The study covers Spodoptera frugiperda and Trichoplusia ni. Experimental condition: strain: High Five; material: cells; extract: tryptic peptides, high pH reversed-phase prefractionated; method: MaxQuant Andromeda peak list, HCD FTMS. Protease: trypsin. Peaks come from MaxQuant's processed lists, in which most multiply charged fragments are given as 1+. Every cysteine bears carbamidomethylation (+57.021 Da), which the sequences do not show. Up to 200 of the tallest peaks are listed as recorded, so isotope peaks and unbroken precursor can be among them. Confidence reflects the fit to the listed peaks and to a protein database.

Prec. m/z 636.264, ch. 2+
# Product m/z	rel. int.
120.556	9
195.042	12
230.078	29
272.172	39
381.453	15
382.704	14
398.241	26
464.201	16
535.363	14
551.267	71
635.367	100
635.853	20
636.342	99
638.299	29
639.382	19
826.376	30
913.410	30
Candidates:
* DNESSTSPFCK - high, 99%
Modifications: only the fixed ones; Chemical formula: C51H78N14O22S; Calculated mass: 1270.5136 Da; Explained intensity: 33%; Bond coverage: 5 of 10; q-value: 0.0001; From protein: Isoleucine--tRNA ligase, cytoplasmic (LOC113503469, A0A7E5WKN8); Protein positions: 1152-1162; Species: Trichoplusia ni; Measured neutral mass: 1270.513 Da; Order taken from the database: D1-N2, S5-T6, P8-K11
Peak annotations: 551.267 = y4 | 826.376 = y7 | 913.410 = y8 | 230.078 = b2 | 638.299 = y5